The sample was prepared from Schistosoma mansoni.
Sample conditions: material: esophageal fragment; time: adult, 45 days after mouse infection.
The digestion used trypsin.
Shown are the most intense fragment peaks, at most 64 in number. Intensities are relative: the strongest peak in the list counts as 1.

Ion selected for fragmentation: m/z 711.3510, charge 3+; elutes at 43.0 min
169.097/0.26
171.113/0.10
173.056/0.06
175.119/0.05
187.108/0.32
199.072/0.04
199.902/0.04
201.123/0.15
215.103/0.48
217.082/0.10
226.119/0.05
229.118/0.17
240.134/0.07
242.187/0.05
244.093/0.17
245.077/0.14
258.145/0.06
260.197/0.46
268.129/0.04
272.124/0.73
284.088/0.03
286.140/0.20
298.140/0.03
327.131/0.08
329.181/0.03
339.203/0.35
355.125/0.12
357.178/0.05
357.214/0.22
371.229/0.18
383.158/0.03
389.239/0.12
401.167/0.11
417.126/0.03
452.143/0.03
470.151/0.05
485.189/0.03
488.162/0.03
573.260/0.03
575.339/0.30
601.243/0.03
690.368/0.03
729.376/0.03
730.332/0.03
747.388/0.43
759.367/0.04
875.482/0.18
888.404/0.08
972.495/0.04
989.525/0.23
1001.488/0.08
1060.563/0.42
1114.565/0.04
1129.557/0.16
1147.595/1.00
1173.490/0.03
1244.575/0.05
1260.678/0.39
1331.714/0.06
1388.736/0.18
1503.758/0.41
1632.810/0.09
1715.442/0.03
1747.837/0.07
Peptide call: VDGLDEN(deam)GALSANKGDSVELK
P(correct): 0.95
Modified residues: deamidation on N7
Elemental formula: C88H146N24O37
Monoisotopic mass: 2131.0281 Da
Explained intensity: 77%
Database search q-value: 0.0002
Order not fixed by the main ion series: V1-D2, S17-V18, L20-K21
Interpreted peaks:
169.097/0.26 <?>
171.113/0.10 <int(GL)>
173.056/0.06 <int(DG)>
175.119/0.05 <?>
187.108/0.32 <a2>
199.072/0.04 <?>
199.902/0.04 <?>
201.123/0.15 <int(LS)>
215.103/0.48 <b2>
217.082/0.10 <int(DE-CO)>
226.119/0.05 <?>
229.118/0.17 <int(LD)>
240.134/0.07 <?>
242.187/0.05 <y2-H2O>
244.093/0.17 <int(N(deam)GA)>
245.077/0.14 <int(DE)>
258.145/0.06 <?>
260.197/0.46 <y2>
268.129/0.04 <?>
272.124/0.73 <b3>
284.088/0.03 <?>
286.140/0.20 <int(DGL)>
298.140/0.03 <?>
327.131/0.08 <?>
329.181/0.03 <int(GALS)>
339.203/0.35 <?>
355.125/0.12 <?>
357.178/0.05 <int(N(deam)GAL)>
357.214/0.22 <?>
371.229/0.18 <y3-H2O>
383.158/0.03 <?>
389.239/0.12 <y3>
401.167/0.11 <int(DGLD)>
417.126/0.03 <int(DEN(deam)G)>
452.143/0.03 <?>
470.151/0.05 <?>
485.189/0.03 <?>
488.162/0.03 <?>
573.260/0.03 <?>
575.339/0.30 <y5>
601.243/0.03 <?>
690.368/0.03 <y6>
729.376/0.03 <y7-H2O>
730.332/0.03 <?>
747.388/0.43 <y7>
759.367/0.04 <?>
875.482/0.18 <y8>
888.404/0.08 <?>
972.495/0.04 <y9-NH3>
989.525/0.23 <y9>
1001.488/0.08 <?>
1060.563/0.42 <y10>
1114.565/0.04 <?>
1129.557/0.16 <?>
1147.595/1.00 <y11>
1173.490/0.03 <?>
1244.575/0.05 <?>
1260.678/0.39 <y12>
1331.714/0.06 <y13>
1388.736/0.18 <y14>
1503.758/0.41 <y15>
1632.810/0.09 <y16>
1715.442/0.03 <?>
1747.837/0.07 <y17>